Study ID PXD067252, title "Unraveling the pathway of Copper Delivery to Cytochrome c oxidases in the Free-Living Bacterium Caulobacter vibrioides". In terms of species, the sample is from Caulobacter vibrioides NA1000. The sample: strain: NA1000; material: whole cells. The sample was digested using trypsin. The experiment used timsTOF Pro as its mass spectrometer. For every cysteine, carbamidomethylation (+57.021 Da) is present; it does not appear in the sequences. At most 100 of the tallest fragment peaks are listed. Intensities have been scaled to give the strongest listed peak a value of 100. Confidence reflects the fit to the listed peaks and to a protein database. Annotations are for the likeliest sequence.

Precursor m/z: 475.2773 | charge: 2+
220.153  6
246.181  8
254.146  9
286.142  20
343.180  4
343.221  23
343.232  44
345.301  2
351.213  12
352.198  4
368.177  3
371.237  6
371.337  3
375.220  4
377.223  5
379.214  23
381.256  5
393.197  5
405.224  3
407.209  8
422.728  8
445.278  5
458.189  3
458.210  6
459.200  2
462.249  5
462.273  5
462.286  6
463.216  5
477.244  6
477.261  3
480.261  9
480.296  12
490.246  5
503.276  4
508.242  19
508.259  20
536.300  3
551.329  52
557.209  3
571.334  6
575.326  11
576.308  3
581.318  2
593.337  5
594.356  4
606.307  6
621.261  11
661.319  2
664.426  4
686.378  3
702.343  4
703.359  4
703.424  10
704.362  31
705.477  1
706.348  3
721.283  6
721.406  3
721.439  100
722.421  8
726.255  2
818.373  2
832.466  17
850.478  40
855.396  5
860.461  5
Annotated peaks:
y2 +VK	246.181
y3 +P	343.232
y4 +H	480.296
y5 +A	551.329
y6 +I	664.426
y7 +G	721.439
y8 +E	850.478
b3 +VEG	286.142
b7	704.362
y4-H2O	462.286
y8-H2O	832.466
int AHPV	405.224
Sequence: VEGIAHPVK
Estimated confidence: 99%
Other possibilities: nothing close
PTMs: none
Theoretical neutral mass: 948.5393 Da
Intensity explained: 50%
Cleavages seen: 7 of 8
Species: Caulobacter vibrioides
Precursor neutral mass: 948.540 Da
Residues the ladder does not order: V8-K9